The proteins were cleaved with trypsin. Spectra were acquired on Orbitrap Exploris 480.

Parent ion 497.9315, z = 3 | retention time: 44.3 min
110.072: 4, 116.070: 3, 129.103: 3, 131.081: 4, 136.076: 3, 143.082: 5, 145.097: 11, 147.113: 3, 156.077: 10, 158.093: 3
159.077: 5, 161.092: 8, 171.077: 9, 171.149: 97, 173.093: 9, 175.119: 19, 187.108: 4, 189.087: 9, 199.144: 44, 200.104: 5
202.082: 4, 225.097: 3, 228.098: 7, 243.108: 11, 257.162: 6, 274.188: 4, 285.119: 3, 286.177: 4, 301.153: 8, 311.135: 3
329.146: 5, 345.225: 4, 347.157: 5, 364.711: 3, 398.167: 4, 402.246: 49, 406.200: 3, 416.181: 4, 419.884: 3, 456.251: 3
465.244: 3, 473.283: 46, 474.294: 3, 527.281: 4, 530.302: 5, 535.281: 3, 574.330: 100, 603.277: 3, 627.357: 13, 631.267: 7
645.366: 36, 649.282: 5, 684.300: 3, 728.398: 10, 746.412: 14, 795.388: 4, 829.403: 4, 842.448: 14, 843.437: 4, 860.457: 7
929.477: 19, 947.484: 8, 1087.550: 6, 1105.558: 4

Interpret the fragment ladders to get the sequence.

The precursor at m/z 497.9315 with charge 3+ has a neutral mass of 1490.773 Da.

In the y series, reading runs from the C-terminus and begins at water plus a proton (19.018):
y1 175.119: +156.101 = R
y2 274.188: +99.069 = V
y3 345.225: +71.037 = A
y4 402.246: +57.021 = G
y5 473.283: +71.037 = A
y6 574.330: +101.047 = T
y7 645.366: +71.036 = A
y8 746.412: +101.046 = T
y9 860.457: +114.045 = N
y10 947.484: +87.027 = S
y12 1105.558: +158.074 = possibly A + S, or G + T
From the last y ion to the intact peptide (MH+): 386.22 = a gap (residues unknown)

The b ladder begins at 1.007 (a proton) and is read from the N-terminus:
b2 199.144: +198.137 = perhaps V + V
b3 286.177: +87.033 = S

b 286.177 plus y 1105.558 differs from the neutral mass plus two protons by 101.05 = T

The steps fix {198.137}ST{158.074}SNTATAGAVR, where a mass stands for residues that they leave open.

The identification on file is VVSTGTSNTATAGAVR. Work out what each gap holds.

VV accounts for the 198.137 gap (calc. 198.137).
GT accounts for the 158.074 gap (calc. 158.069).
Whole peptide: calculated 1490.769 Da, measured 1490.773.

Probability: 99%
Ions assigned:
* 131.081 = int. TG-CO
* 145.097 = int. TA-CO
* 158.093 = y1-NH3
* 159.077 = int. TG
* 161.092 = int. ST-CO
* 171.077 = int. ST-H2O
* 171.149 = a2
* 173.093 = int. TA
* 175.119 = y1
* 187.108 = int. VS
* 189.087 = int. ST
* 199.144 = b2
* 200.104 = int. AGA
* 202.082 = int. SN
* 257.162 = y2-NH3
* 274.188 = y2
* 286.177 = b3
* 301.153 = int. ATAG
* 345.225 = y3
* 347.157 = int. STGT
* 364.711 = y8-H2O^2
* 402.246 = y4
* 465.244 = y10-H2O^2
* 473.283 = y5
* 527.281 = b6-H2O
* 574.330 = y6
* 627.357 = y7-H2O
* 645.366 = y7
* 728.398 = y8-H2O
* 746.412 = y8
* 829.403 = b9-H2O
* 842.448 = y9-H2O
* 843.437 = y9-NH3
* 860.457 = y9
* 929.477 = y10-H2O
* 947.484 = y10
* 1087.550 = y12-H2O
* 1105.558 = y12